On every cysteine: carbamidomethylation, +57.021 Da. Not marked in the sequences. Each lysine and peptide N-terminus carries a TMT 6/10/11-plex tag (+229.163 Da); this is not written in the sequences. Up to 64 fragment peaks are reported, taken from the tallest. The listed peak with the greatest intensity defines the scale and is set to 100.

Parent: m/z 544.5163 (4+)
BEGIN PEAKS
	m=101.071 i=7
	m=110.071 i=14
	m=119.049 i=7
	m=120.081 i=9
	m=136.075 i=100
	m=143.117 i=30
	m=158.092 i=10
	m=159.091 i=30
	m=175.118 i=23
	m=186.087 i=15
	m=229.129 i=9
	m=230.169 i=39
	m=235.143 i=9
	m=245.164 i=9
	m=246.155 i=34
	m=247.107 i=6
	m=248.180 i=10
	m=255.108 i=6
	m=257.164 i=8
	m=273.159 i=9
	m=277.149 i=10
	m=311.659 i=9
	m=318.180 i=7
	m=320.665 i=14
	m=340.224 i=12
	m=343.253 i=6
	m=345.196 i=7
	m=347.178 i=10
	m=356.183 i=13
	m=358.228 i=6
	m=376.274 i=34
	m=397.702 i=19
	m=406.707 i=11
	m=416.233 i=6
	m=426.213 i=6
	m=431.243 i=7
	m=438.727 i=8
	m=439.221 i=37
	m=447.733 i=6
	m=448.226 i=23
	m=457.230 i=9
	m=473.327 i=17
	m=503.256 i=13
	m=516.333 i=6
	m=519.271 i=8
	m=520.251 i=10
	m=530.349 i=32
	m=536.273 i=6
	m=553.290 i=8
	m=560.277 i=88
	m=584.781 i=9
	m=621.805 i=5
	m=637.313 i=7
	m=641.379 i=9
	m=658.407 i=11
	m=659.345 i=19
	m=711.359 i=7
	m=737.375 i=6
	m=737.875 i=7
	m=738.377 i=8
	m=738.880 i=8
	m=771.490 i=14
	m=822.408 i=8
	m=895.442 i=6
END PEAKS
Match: N[-17.0265]AHSATTWSGQYVGGAEAR
Estimated confidence: likely, 70%
Peak identities: 101.071 = Imm-Q, 110.071 = Imm-H, 136.075 = Imm-Y, 158.092 = y1-NH3+, 159.091 = Imm-W, 175.118 = y1+, 186.087 = int GQ, 229.129 = y2-NH3+, 230.169 = tag ion, 246.155 = y2+, 311.659 = b4++, 347.178 = b5++, 397.702 = b6++, 439.221 = b7-H2O++, 448.226 = b7++, 503.256 = y5+, 560.277 = y6+, 584.781 = b9++, 659.345 = y7+, 822.408 = y8+, 895.442 = b7+

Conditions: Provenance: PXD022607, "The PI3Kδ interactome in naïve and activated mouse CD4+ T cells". The sample was sourced from Mus musculus. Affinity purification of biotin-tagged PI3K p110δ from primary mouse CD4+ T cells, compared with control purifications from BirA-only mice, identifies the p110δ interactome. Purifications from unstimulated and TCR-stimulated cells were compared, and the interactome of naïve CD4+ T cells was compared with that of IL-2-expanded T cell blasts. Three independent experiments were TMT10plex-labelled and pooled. Experimental condition: material: CD4+ T cell blasts; extract: streptavidin affinity purification; mixed: p110δ-AviTag vs control pull-down, unstimulated vs TCR-stimulated. Protease for the digest: trypsin. Instrument and fragmentation method: Q Exactive Plus, HCD.